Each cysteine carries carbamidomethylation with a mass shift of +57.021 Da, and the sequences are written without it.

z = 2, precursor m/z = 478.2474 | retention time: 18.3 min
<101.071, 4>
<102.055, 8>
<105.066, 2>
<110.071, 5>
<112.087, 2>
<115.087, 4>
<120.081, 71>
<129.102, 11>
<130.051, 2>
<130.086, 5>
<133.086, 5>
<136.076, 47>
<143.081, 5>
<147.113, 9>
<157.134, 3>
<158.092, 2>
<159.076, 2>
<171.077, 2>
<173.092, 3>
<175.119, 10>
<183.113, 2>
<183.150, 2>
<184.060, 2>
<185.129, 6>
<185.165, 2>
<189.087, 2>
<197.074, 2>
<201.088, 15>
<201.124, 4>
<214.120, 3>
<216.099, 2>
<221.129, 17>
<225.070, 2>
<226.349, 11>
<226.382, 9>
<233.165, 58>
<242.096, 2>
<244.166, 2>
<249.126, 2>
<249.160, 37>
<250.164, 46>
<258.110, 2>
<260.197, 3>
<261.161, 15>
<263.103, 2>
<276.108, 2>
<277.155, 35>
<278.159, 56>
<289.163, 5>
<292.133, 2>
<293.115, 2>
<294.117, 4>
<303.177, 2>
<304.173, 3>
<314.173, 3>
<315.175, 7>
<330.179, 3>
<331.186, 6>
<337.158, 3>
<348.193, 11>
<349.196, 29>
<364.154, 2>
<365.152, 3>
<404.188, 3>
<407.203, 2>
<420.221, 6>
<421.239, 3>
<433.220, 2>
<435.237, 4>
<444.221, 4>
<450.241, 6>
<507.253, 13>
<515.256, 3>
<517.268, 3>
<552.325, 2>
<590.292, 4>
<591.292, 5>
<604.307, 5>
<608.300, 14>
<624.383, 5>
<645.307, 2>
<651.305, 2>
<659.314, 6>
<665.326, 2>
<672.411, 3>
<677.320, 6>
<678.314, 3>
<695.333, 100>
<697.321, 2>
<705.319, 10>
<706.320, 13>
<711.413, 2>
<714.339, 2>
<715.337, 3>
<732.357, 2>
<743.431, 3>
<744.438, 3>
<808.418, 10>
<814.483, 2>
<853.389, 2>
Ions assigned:
695.333: y7
120.081: immonium F
233.165: a2
261.161: b2
608.300: y6
507.253: y5
348.193: b3
175.119: y1
808.418: y8
315.175: y3-H2O
420.221: y4
677.320: y7-H2O
590.292: y6-H2O
330.179: b3-H2O
678.314: y7-NH3
158.092: y1-NH3
112.087: immonium R-NH3
Best hit: FLSTSSTGR
How sure: secure
Mods: none | Precursor error: +3.3 ppm | Intensity explained: 38% | Cleavages seen: 6 of 8 | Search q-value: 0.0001 | Protein: Voltage-dependent calcium channel beta subunit-associated regulatory protein (CBARP, Q8N350) | Organism: Homo sapiens

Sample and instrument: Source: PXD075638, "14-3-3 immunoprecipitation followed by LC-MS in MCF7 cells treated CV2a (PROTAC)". This sample is of Homo sapiens origin. Sample details: strain: MCF7; material: cells; extract: pan-14-3-3 immunoprecipitation. Proteins were subjected to digestion with trypsin. Acquisition details: instrument Orbitrap Exploris 480, fragmentation HCD.